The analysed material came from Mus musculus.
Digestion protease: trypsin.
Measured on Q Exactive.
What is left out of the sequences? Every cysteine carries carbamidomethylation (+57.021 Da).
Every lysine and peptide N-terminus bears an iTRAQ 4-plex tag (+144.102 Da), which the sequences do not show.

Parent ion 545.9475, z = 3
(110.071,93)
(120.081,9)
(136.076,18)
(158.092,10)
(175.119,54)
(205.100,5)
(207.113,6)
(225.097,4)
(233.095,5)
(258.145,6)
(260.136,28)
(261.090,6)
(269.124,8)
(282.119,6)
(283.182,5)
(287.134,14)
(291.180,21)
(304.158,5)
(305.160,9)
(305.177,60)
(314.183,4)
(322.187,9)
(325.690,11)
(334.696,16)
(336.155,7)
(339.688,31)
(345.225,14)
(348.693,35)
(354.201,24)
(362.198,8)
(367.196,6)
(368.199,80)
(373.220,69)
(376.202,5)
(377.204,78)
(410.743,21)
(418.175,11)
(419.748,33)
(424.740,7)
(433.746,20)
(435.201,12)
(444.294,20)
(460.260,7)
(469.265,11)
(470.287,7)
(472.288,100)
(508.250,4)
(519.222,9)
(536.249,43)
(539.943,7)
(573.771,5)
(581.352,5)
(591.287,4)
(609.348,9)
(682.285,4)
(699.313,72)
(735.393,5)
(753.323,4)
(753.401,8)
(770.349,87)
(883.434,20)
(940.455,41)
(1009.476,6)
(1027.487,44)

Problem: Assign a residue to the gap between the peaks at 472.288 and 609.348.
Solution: Peak-to-peak difference 137.060; matches histidine (H), residue mass 137.059.

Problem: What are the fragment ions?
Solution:
110.07 imm(H)
136.08 imm(Y)
158.09 y1-NH3
175.12 y1
205.10 internal TM-CO
225.10 internal HS
233.10 internal TM
258.15 internal SGL
260.14 b1
261.09 internal ME
282.12 internal HSG
287.13 y2-NH3
304.16 y2
305.18 b4²⁺
336.16 internal AYT
339.69 b5-H2O²⁺
345.23 a2
348.69 b5²⁺
368.20 b6-H2O²⁺
373.22 b2
377.20 b6²⁺
418.18 y3-NH3
424.74 b7-H2O²⁺
433.75 b7²⁺
435.20 y3
444.29 a3
460.26 b8-H2O²⁺
469.27 b8²⁺
472.29 b3
519.22 y4-NH3
536.25 y4
539.94 prec-H2O³⁺
573.77 y10-H2O²⁺
581.35 a4
609.35 b4
682.29 y5-NH3
699.31 y5
735.39 b6-H2O
753.32 y6-NH3
753.40 b6
770.35 y6
883.43 y7
940.46 y8
1009.48 y9-H2O
1027.49 y9

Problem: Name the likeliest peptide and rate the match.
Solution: DIVHSGLAYTMER
Est. probability: 99%

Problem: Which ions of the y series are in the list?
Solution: y1, y2, y3, y4, y5, y6, y7, y8 and y9.

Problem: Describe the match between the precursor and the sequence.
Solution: The calculated m/z equals 545.9476; accordingly, the error equals -0.1 ppm.

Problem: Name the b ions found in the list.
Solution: b1, b2, b3, b4, b5, b6, b7 and b8.

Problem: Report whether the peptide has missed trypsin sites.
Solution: It has none.